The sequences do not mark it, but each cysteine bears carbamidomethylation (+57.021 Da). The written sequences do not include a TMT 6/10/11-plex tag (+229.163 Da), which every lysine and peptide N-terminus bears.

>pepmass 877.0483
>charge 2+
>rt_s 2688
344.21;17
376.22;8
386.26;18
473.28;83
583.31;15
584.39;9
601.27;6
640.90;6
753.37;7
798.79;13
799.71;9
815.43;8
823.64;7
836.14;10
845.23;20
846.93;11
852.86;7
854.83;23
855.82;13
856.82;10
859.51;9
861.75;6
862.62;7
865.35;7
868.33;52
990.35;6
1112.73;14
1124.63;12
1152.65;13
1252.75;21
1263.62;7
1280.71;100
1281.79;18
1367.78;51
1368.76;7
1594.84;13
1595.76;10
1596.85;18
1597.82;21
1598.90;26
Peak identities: 376.22 -> y1 +K, 473.28 -> y2 +P, 601.27 -> y3 +Q, 815.43 -> y5 +TI, 1112.73 -> y8 +PIS, 1367.78 -> y11 +PAS, 386.26 -> b1 +R, 1152.65 -> b9, 1280.71 -> b10 +Q, 640.90 -> b10^2, 583.31 -> y3-H2O, 1263.62 -> b10-NH3, 823.64 -> a6, 1124.63 -> a9, 1252.75 -> y10-H2O or a10, 868.33 -> parent-H2O^2, 1281.79 -> b10+i, 1368.76 -> y11+i
Leading candidate: RPASPISTIQPK
Certainty: secure, 99%
Monoisotopic mass: 1752.0663 Da; Error: +8.9 ppm; Bonds covered: 6 of 11

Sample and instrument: The sample derives from Homo sapiens. Digestion was done with trypsin. Data were collected with CID fragmentation on Orbitrap Fusion Lumos. Fragments were measured at unit resolution, so match them within 0.5 m/z.